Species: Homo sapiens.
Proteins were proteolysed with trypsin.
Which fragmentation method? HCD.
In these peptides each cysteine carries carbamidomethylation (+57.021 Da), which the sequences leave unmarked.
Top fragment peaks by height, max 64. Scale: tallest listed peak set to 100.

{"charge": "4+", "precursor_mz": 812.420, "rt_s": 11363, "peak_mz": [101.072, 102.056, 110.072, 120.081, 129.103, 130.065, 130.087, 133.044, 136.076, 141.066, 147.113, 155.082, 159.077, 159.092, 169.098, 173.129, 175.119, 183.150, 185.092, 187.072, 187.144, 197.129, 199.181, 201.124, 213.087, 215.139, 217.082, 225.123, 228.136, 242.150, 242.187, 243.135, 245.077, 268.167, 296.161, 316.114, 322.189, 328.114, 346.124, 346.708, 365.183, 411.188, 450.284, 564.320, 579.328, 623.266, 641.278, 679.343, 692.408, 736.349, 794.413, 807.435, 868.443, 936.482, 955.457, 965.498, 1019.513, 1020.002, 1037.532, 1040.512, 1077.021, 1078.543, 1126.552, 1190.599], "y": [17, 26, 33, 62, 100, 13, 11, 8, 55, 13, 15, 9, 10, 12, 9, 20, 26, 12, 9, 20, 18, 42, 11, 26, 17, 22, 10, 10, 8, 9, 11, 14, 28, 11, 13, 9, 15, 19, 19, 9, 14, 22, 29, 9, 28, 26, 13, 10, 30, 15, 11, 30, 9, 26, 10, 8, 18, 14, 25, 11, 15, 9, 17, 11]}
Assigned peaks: y1 = 147.113 | y3 = 450.284 | y4 = 579.328 | y5 = 692.408 | y5^2+ = 346.708 | y6 = 807.435 | y7 = 936.482 | y8 = 1037.532 | y16^2+ = 1019.513 | y17^2+ = 1077.021 | y18^2+ = 1126.552 | y19^2+ = 1190.599 | b2 = 225.123 | b3 = 296.161 | b4 = 411.188 | b6 = 641.278 | y1-18 = 129.103 | y1-17 = 130.087 | b6-18 = 623.266 | b7-18 = 736.349 | b18-17^2+ = 1040.512 | a2 = 197.129 | a3 = 268.167 | int AD-28 = 159.077 | int SL-28 = 173.129 | int AD = 187.072 | int TL-28 = 187.144 | int SL = 201.124 | int TL = 215.139 | int DE-28 = 217.082 | int LK = 242.187 | int LE = 243.135 | int DE = 245.077 | int ADE = 316.114 | int DET-18 = 328.114 | int DET = 346.124 | immonium Q = 101.072 | immonium E = 102.056 | immonium F = 120.081 | immonium C(cam) = 133.044
Peptide call: (pyro)-QLADETLLKVDLENRCQSLTEDLEFRK - 0.90
Modified residues: cyclisation to pyroglutamate on the N-terminus
Molecular formula: C139H228N38O49S
Calculated monoisotopic mass: 3245.6238 Da
Share of listed intensity explained: 71%
Taxon: Homo sapiens
Observed mass: 3245.651 Da
Residues the ladder does not order: Q1-L2, E5-T6, L12-L19, F25-R26